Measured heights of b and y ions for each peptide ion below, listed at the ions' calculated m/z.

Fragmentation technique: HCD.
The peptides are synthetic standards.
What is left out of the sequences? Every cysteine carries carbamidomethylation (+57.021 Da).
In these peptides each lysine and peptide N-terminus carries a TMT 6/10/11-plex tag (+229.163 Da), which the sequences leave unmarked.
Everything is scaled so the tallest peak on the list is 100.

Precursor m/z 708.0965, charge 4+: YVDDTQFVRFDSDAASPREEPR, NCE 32
175.119 ... 15 y1
272.172 ... 100 y2
392.209 ... 3 y6 2+
393.234 ... 6 b1
401.214 ... 2 y3
435.725 ... 1 y7 2+
492.302 ... 3 b2
506.762 ... 33 y9 2+
530.257 ... 2 y4
607.329 ... 8 b3
607.792 ... 7 y11 2+
665.305 ... 1 y12 2+
677.354 ... 2 b9 2+
703.343 ... 12 y18 3+
722.356 ... 14 b4
738.839 ... 3 y13 2+
741.686 ... 3 y19 3+
767.376 ... 3 b18 3+
808.401 ... 6 b11 2+
810.391 ... 2 b19 3+
813.051 ... 1 y21 3+
823.404 ... 2 b5
853.405 ... 16 b20 3+
885.756 ... 1 b21 3+
909.431 ... 14 b13 2+
944.949 ... 3 b14 2+
951.462 ... 3 b6
980.468 ... 2 b15 2+

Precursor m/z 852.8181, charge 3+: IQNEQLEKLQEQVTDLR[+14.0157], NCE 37
189.135 ... 37 y1
302.219 ... 100 y2
343.254 ... 32 b1
417.246 ... 3 y3
471.313 ... 16 b2
518.293 ... 5 y4
585.356 ... 7 b3
617.362 ... 5 y5
714.398 ... 13 b4
721.424 ... 25 b8 2+
736.935 ... 12 y10 2+
745.420 ... 8 y6
777.966 ... 16 b9 2+
801.457 ... 4 y11 2+
841.996 ... 12 b10 2+
857.999 ... 3 y12 2+
874.463 ... 10 y7
906.517 ... 15 b11 2+
922.028 ... 5 y13 2+
955.541 ... 7 b6
970.546 ... 18 b12 2+
986.549 ... 4 y14 2+
1002.521 ... 11 y8
1020.081 ... 6 b13 2+
1043.571 ... 6 y15 2+
1070.604 ... 2 b14 2+
1084.584 ... 9 b7
1107.600 ... 8 y16 2+
1115.605 ... 9 y9
1128.118 ... 27 b15 2+
1184.660 ... 2 b16 2+
1472.863 ... 2 y10

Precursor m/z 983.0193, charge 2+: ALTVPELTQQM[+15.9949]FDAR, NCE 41
175.119 ... 20 y1
246.156 ... 100 y2
301.207 ... 67 b1
361.183 ... 5 y3
414.291 ... 55 b2
508.251 ... 6 y4
515.339 ... 96 b3
614.407 ... 47 b4
840.503 ... 14 b6
953.587 ... 6 b7
1054.635 ... 3 b8
1182.693 ... 1 b9

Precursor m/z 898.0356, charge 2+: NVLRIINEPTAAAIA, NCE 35
203.139 ... 5 y2
344.213 ... 4 b1
443.282 ... 2 b2
526.843 ... 3 b7 2+
556.366 ... 2 b3
591.364 ... 19 b8 2+
639.890 ... 10 b9 2+
690.414 ... 31 b10 2+
725.933 ... 67 b11 2+
726.433 ... 29 y14 2+
761.451 ... 100 b12 2+
796.970 ... 67 b13 2+
853.512 ... 7 b14 2+
938.635 ... 1 b6
1052.678 ... 3 b7
1181.720 ... 7 b8
1352.790 ... 1 y13
1379.821 ... 1 b10
1450.858 ... 2 b11
1451.858 ... 2 y14
1521.895 ... 2 b12
1592.932 ... 4 b13

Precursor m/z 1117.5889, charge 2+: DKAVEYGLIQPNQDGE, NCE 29
148.060 ... 1 y1
320.109 ... 2 y3
345.197 ... 9 b1
448.167 ... 10 y4
562.210 ... 6 y5
659.263 ... 100 y6
667.890 ... 34 b8 2+
702.455 ... 4 b2
724.432 ... 33 b9 2+
773.492 ... 6 b3
787.322 ... 13 y7
788.461 ... 67 b10 2+
872.561 ... 15 b4
894.009 ... 7 b12 2+
900.406 ... 1 y8
958.038 ... 9 b13 2+
1001.603 ... 16 b5
1013.490 ... 1 y9
1015.552 ... 18 b14 2+
1044.062 ... 4 b15 2+
1164.667 ... 12 b6
1221.688 ... 13 b7
1334.772 ... 31 b8
1447.856 ... 37 b9
1575.915 ... 54 b10

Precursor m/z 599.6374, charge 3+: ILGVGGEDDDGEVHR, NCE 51
156.593 ... 3 y2 2+
175.119 ... 47 y1
312.178 ... 16 y2
343.254 ... 65 b1
411.246 ... 15 y3
456.338 ... 42 b2
513.360 ... 100 b3
540.289 ... 3 y4
597.310 ... 18 y5
612.428 ... 9 b4
669.450 ... 9 b5
712.337 ... 6 y6
726.471 ... 4 b6
827.364 ... 2 y7
942.391 ... 1 y8